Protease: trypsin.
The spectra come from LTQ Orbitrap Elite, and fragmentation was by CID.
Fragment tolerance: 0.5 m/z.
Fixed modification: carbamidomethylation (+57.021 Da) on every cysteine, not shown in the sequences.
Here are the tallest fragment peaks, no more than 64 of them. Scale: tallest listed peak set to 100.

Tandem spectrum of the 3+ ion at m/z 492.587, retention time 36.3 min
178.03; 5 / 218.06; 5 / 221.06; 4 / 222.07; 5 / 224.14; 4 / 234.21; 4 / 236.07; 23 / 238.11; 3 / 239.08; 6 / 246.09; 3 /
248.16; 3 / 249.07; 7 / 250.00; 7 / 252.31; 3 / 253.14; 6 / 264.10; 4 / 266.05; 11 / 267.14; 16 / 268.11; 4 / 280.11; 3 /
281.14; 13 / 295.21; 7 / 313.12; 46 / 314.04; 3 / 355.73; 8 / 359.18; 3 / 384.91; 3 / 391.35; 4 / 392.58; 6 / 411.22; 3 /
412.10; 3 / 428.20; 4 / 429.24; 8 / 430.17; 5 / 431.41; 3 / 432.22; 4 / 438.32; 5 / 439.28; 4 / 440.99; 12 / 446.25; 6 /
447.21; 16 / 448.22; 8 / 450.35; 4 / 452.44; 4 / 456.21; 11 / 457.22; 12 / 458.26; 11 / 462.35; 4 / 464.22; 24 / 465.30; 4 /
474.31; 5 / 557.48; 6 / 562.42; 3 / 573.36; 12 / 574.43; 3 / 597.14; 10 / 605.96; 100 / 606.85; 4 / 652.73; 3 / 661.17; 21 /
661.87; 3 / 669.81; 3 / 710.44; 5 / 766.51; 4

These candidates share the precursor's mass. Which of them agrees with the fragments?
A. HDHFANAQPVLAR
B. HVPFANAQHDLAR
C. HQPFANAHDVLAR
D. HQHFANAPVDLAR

The answer is C, HQPFANAHDVLAR. Number of matched b and y ions: 5 for A, 6 for B, 14 for C and 11 for D.

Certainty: 99%
Peak labels: 605.96 is y_11^2; 447.21 is y_12^3; 573.36 is y_5; 266.05 is b_2; 710.44 is y_6; 246.09 is y_2; 574.43 is y_5 13C; 238.11 is a_2; 359.18 is y_3